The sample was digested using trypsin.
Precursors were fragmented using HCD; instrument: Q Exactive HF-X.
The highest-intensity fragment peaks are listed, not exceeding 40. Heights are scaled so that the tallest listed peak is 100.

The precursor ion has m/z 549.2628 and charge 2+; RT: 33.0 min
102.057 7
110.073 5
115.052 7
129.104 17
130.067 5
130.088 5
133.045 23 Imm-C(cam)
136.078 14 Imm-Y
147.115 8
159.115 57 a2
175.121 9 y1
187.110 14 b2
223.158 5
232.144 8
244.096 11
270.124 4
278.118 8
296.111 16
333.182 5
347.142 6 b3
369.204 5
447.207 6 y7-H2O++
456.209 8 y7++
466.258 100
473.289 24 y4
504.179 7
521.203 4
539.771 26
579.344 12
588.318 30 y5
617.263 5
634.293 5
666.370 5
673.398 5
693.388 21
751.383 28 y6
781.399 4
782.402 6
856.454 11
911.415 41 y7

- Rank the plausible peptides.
  SVC(cam)YDGQIR - 99%

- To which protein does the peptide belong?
  33 kDa chaperonin (hslO, A0AAW9K0G2, Carnobacterium maltaromaticum), residues 8 to 16.

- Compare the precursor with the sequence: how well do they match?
  Calculation gives m/z 549.2558, hence an error of +12.7 ppm.